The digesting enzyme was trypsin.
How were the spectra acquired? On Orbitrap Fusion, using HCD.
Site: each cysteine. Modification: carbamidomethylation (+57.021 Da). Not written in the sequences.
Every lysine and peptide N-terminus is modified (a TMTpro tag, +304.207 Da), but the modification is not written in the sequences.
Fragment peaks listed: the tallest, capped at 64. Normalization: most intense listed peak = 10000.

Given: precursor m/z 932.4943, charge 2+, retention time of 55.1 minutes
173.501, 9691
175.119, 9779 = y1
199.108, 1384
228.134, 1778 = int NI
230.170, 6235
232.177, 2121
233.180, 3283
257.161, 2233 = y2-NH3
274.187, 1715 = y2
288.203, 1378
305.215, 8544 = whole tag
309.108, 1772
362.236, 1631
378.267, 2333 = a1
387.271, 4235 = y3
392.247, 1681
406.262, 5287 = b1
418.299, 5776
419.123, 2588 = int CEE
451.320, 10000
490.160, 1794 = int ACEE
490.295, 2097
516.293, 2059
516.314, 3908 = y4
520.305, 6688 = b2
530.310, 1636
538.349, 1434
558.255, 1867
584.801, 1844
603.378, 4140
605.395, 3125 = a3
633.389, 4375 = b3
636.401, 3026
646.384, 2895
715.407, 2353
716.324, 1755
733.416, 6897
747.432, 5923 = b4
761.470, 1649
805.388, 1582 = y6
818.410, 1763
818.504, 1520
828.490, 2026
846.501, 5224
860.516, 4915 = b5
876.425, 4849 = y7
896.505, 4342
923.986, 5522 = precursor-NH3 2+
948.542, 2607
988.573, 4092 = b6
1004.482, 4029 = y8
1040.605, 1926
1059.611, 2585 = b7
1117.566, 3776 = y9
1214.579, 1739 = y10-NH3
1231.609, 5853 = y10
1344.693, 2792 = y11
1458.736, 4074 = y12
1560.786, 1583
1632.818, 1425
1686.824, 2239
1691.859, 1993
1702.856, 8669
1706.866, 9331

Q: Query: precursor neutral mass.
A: The calculation (m/z − 1.00728) × 2 returns 1862.974 Da.

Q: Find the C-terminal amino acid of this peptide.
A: R (arginine).

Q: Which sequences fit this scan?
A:
#1 TNINLQACEELVR: 90%

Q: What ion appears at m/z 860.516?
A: Assignment for m/z 860.516: b5, i.e. the first 5 residues (TNINL), charge 1+.

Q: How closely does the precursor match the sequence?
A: We calculate m/z 932.4995, so the error is -5.6 ppm.

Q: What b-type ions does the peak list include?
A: b1, b2, b3, b4, b5, b6 and b7.

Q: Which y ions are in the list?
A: y1, y2, y3, y4, y6, y7, y8, y9, y10, y11 and y12.